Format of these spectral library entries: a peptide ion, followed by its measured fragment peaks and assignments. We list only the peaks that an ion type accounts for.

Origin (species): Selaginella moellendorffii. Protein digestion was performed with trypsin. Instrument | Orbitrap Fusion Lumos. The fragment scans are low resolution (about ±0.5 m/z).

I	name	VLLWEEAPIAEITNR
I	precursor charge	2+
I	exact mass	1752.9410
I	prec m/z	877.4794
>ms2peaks
913.8(100) "y8"|914.7(54) "y8 isotope"|841.7(37) "b7"|1113.8(35) "y10"|984.8(34) "y9"|
1242.9(31) "y11"|1243.9(25) "y11 isotope"|1114.8(22) "y10 isotope"|771.9(21) "y13(2+)"|985.8(20) "y9 isotope"|
715.4(19) "y12(2+)"|842.7(19) "b7 isotope"|703.6(12) "y6"|770.6(11) "b6"|1430.0(9) "y12 isotope"|
1429.0(9) "y12"|632.6(9) "y5"|742.6(8) "a6"|1051.8(7) "b9"|503.5(7) "y4"|
1252.0(6) "b11"|813.7(6) "a7"|641.6(6) "b5"|1252.9(5) "b11 isotope"|1365.0(5) "b12"|
1122.9(5) "b10"|390.4(5) "y3"|823.7(5) "b7-H2O"|1052.8(5) "b9 isotope"|704.6(5) "y6 isotope"|
512.5(4) "b4"|1224.9(4) "y11-H2O"|752.7(3) "b6-H2O"|824.7(3) "b7-H2O isotope"|613.6(3) "a5"|
816.7(3) "y7"|633.6(3) "y5 isotope"|484.6(3) "a4"|642.6(2) "b5 isotope"|504.6(2) "y4 isotope"|
326.5(2) "b3"|753.7(2) "b6-H2O isotope"|623.6(2) "b5-H2O"|513.5(2) "b4 isotope"
$$$$
P(correct): 99%

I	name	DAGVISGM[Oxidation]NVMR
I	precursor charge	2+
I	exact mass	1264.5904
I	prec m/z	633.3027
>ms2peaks
923.6(100) "y8"|810.6(77) "y7"|924.6(41) "y8 isotope"|723.5(31) "y6"|624.7(29) "prec-H2O(2+)"|
343.2(27) "b4"|811.5(25) "y7 isotope"|456.4(20) "b5"|540.6(12) "y10(2+)"|315.3(12) "a4"|
543.4(12) "b6"|519.4(11) "y4"|724.4(10) "y6 isotope"|1004.7(8) "y9-H2O"|960.6(6) "b10"|
306.2(6) "y2"|666.5(4) "y5"
$$$$
P(correct): 99%

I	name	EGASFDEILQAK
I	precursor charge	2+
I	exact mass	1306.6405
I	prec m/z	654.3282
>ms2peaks
816.7(100) "y7"|645.7(74) "prec-H2O(2+)"|963.7(66) "y8"|944.6(51) "b9-H2O"|459.3(48) "y4"|
831.6(44) "b8-H2O"|817.6(43) "y7 isotope"|572.6(35) "y5"|718.4(31) "b7-H2O"|1050.8(29) "y9"|
346.3(27) "y3"|832.6(26) "b8-H2O isotope"|589.4(24) "b6-H2O"|701.6(23) "y6"|964.7(22) "y8 isotope"|
1143.7(20) "b11-H2O"|945.7(17) "b9-H2O isotope"|962.6(15) "b9"|460.3(14) "y4 isotope"|1051.8(14) "y9 isotope"|
590.3(12) "b6-H2O isotope"|1161.8(11) "b11 or y11-NH3"|702.4(11) "y6 isotope"|719.6(11) "b7-H2O isotope"|573.5(10) "y5 isotope"
$$$$
P(correct): 99%

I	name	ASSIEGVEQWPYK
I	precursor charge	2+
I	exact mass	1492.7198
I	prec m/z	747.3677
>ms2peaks
738.8(100) "prec-H2O(2+)"|1006.8(84) "y8"|850.7(64) "y6"|1087.7(47) "b10"|1135.8(45) "y9"|
593.4(42) "y4"|407.3(41) "y3"|1007.8(39) "y8 isotope"|901.7(39) "b9"|851.7(28) "y6 isotope"|
626.5(27) "b7-H2O"|1069.6(24) "b10-H2O"|883.7(24) "b9-H2O"|949.7(23) "y7"|1136.8(19) "y9 isotope"|
1347.8(18) "b12"|644.6(16) "b7"|594.5(14) "y4 isotope"|1088.9(14) "b10 isotope"
$$$$
P(correct): 99%

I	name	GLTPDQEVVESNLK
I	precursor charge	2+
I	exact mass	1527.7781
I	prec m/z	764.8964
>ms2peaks
629.7(100) "y11(2+)"|756.3(75) "prec-H2O(2+)"|680.3(49) "y12(2+)"|1257.9(18) "y11"|1258.9(16) "y11 isotope"|
689.6(6) "y6"|590.5(6) "y5"|1068.7(5) "b10"|939.7(5) "b9"|461.4(5) "y4"|
917.8(4) "y8"|741.6(4) "b7"|788.6(4) "y7"|690.8(3) "y6 isotope"|723.4(3) "b7-H2O"|
840.7(3) "b8"|1045.9(3) "y9"|272.3(3) "b3"|591.5(2) "y5 isotope"
$$$$
P(correct): 99%